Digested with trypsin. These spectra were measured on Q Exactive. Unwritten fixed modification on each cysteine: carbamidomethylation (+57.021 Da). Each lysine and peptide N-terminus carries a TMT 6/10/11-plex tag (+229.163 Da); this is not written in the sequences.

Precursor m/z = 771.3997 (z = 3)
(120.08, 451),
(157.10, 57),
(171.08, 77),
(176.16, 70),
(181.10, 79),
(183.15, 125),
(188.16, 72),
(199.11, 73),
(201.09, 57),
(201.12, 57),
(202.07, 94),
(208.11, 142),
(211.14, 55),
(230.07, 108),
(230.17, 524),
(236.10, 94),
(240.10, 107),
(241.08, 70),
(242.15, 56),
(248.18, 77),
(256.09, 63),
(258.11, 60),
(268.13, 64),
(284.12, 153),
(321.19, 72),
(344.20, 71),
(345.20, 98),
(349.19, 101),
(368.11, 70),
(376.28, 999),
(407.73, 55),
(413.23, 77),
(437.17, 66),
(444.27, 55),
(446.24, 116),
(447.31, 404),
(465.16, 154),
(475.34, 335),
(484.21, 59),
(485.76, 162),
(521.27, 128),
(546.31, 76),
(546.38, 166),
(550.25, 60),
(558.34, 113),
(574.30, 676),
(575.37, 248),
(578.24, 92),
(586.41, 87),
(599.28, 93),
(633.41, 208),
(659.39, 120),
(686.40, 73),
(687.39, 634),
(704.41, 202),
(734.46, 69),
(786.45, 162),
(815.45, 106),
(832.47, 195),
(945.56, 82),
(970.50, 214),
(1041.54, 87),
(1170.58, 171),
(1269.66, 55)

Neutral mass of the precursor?
2311.177 Da; that is (m/z − 1.00728) times 3.

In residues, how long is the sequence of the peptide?
It contains 16 residues.

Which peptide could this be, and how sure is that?
DTQIVS(+79.97)DAEVIQEQAK
Confidence: 0.99
Other possibilities: none found

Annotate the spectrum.
mz,ion
201.09,internal AE
230.17,intact tag
240.10,internal QE-H2O
242.15,internal QI
258.11,internal QE
344.20,y4-NH3++
345.20,b1
376.28,y1
407.73,y5-H2O++
446.24,b2
447.31,y2
546.31,a3
558.34,y3-NH3
574.30,b3
575.37,y3
659.39,a4
686.40,y4-H2O
687.39,b4
704.41,y4
786.45,b5
815.45,y5-NH3
832.47,y5
945.56,y6
970.50,b7-H3PO4
1041.54,b8-H3PO4
1170.58,b9-H3PO4
1269.66,b10-H3PO4